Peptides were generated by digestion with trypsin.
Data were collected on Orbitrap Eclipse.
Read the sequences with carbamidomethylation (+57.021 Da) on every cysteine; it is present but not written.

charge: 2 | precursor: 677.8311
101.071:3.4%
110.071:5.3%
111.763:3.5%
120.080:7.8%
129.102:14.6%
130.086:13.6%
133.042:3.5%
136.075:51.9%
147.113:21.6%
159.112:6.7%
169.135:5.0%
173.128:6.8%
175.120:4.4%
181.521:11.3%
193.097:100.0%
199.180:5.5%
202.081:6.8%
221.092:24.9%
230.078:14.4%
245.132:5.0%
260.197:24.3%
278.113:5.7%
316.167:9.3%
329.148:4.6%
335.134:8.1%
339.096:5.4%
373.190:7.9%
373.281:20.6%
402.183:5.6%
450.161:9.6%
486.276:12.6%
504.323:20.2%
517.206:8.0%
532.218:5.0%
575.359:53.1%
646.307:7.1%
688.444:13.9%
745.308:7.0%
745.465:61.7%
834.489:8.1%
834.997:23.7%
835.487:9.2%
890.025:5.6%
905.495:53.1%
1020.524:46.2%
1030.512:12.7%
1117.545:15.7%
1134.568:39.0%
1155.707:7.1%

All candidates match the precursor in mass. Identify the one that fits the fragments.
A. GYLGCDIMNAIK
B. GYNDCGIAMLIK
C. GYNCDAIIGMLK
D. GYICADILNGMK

Option B. The b and y ions that match come to 4 for A, 13 for B, 7 for C and 3 for D.

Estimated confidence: 0.99
Annotation: 193.097 is a2, 745.465 is y7, 575.359 is y5, 905.495 is y8, 136.075 is imm Y, 1020.524 is y9, 1134.568 is y10, 221.092 is b2, 260.197 is y2, 147.113 is y1, 373.281 is y3, 504.323 is y4, 1117.545 is y10-NH3, 129.102 is y1-H2O, 230.078 is internal ND, 688.444 is y6, 130.086 is y1-NH3, 450.161 is b4, 316.167 is internal IAM, 335.134 is b3, 373.190 is internal GIAM, 202.081 is internal ND-CO, 278.113 is internal YN, 402.183 is internal CGIA, 245.132 is internal ML, 133.042 is imm C(cam)